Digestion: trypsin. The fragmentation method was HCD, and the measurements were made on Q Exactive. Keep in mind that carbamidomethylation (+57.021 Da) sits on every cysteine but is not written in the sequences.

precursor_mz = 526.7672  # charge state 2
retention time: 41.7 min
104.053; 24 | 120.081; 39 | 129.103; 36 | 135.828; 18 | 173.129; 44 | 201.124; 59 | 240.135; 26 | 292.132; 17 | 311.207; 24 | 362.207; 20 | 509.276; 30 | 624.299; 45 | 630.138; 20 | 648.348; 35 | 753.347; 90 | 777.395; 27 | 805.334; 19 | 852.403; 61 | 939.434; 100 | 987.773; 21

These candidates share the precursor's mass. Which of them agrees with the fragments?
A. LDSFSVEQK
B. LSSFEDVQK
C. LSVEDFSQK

Candidate C, LSVEDFSQK. b and y ions with a match: 1 for A, 3 for B and 7 for C.

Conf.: 99%
Peak assignments: F immonium (120.08) | y1-H2O (129.10) | a2 (173.13) | b2 (201.12) | y3 (362.21) | y4 (509.28) | y5 (624.30) | y6 (753.35) | y7 (852.40) | y8 (939.43)